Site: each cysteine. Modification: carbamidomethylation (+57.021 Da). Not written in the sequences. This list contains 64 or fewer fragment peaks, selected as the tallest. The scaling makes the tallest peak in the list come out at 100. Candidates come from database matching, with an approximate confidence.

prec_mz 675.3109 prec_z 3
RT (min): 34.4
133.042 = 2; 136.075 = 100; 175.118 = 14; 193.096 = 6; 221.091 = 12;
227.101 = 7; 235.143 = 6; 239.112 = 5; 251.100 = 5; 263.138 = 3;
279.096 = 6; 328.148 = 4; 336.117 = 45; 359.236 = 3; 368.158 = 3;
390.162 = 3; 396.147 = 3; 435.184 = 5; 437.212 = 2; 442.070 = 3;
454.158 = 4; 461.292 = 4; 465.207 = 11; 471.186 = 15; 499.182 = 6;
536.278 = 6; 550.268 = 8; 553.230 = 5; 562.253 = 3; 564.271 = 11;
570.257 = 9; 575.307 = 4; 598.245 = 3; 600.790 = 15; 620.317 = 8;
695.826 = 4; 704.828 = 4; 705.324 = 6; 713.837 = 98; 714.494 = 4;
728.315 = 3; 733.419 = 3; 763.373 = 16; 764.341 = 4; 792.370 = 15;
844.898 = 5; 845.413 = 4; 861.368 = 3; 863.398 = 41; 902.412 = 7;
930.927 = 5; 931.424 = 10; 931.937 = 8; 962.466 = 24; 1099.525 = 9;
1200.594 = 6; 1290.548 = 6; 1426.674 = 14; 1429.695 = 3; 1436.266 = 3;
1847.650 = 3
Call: YGDYVPETHVAGCLTADR - 0.99
Modified residues: only the fixed ones
Precursor mass error: +0.2 ppm
Matched intensity: 84%
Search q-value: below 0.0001
Protein match: Moesin/ezrin/radixin homolog 1 (erm-1, G5EGU8)
Location: 135-152
Protein's organism: Caenorhabditis elegans
Measured neutral mass: 2022.911 Da
Order not shown by the fragments: P6-E7, G12-C13, L14-D17
Annotation: 133.042 -> immonium C(cam), 136.075 -> immonium Y, 175.118 -> y1, 193.096 -> a2, 221.091 -> b2, 227.101 -> internal-PE, 235.143 -> internal-YV-28, 239.112 -> internal-TH, 251.100 -> internal-DY-28, 263.138 -> internal-YV, 279.096 -> internal-DY, 328.148 -> internal-PET, 336.117 -> b3, 435.184 -> internal-GDYV, 465.207 -> internal-PETH, 471.186 -> a4, 499.182 -> b4, 550.268 -> y10(2+), 564.271 -> internal-PETHV, 575.307 -> y5, 598.245 -> b5, 600.790 -> y11(2+), 704.828 -> y13-18(2+), 705.324 -> y13-17(2+), 713.837 -> y13(2+), 763.373 -> y14(2+), 792.370 -> y7, 844.898 -> y15(2+), 863.398 -> y8, 902.412 -> y16(2+), 930.927 -> y17(2+), 931.424 -> y17(2+) 13C, 962.466 -> y9, 1099.525 -> y10, 1426.674 -> y13

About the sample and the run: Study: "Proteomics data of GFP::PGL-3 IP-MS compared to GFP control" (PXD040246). The sample was obtained from Caenorhabditis elegans. Proteins were digested with trypsin. Run on Orbitrap Exploris 480, fragmented with HCD.